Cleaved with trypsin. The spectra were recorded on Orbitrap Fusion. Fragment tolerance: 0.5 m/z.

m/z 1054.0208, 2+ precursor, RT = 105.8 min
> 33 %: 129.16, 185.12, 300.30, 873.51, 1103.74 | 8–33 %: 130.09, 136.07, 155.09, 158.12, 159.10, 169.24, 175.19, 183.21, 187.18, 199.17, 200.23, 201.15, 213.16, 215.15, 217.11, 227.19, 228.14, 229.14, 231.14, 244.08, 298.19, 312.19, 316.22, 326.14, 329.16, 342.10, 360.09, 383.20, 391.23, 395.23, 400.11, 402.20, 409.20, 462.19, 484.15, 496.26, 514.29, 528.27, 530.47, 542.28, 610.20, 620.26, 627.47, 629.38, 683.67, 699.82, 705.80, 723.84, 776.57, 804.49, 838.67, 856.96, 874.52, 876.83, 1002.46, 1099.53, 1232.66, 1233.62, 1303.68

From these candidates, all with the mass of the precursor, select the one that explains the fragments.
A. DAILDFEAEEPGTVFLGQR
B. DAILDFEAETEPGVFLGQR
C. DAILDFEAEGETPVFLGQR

B, peptide DAILDFEAETEPGVFLGQR. Count the b and y ions that match: 10 for A, 13 for B and 10 for C.

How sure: 99%
Ions assigned:
| m/z | ion |
|---|---|
| 158.12 | y1-17 |
| 159.10 | a2 |
| 169.24 | b2-18 |
| 175.19 | y1 |
| 187.18 | b2 |
| 300.30 | b3 |
| 360.09 | y3 |
| 395.23 | b4-18 |
| 528.27 | b5 |
| 620.26 | y5 |
| 776.57 | y7 |
| 804.49 | b7 |
| 873.51 | y8 |
| 874.52 | y8 13C |
| 1002.46 | y9 |
| 1103.74 | y10 |
| 1232.66 | y11 |
| 1303.68 | y12 |